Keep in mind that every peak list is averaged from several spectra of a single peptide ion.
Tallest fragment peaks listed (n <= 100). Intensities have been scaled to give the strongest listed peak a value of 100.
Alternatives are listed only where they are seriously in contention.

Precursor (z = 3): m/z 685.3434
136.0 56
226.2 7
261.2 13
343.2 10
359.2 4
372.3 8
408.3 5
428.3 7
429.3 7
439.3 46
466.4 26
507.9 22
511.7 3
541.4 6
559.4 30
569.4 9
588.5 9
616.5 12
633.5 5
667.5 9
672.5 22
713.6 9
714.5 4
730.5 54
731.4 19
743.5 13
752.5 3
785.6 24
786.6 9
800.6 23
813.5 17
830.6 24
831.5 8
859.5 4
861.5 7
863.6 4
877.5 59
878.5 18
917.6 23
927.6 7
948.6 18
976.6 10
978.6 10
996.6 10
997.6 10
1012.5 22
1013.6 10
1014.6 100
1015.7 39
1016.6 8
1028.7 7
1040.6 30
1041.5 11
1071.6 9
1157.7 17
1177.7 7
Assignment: RLGMGTNM[Oxidation]YPSSALLGQNK (confidence 95%)
Theoretical neutral mass: 2053.0085 Da | Explained intensity: 70% | Cleavages seen: 10 of 18 | Residues the ladder does not order: R1-T6, L15-Q17, N18-K19
Fragment matches: {"immonium Y": 136.0, "y2": 261.2, "y4-H2O": 428.3, "y4-NH3": 429.3, "b8^2": 439.3, "y10^2": 507.9, "y5-H2O": 541.4, "y5": 559.4, "b10^2": 569.4, "a6": 588.5, "b6": 616.5, "y6": 672.5, "b7": 730.5, "b7 13C": 731.4, "y7": 743.5, "y8-NH3": 813.5, "y8": 830.6, "y8 13C": 831.5, "b8-H2O": 859.5, "b8": 877.5, "b8 13C": 878.5, "y9": 917.6, "y10-H2O": 996.6, "y10": 1014.6, "y10 13C": 1015.7, "b9": 1040.6, "b9 13C": 1041.5, "y11": 1177.7}

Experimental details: The specimen is from Zea mays. Fragmentation was carried out by HCD. Fragment masses are of low resolution, good to about 0.5 m/z.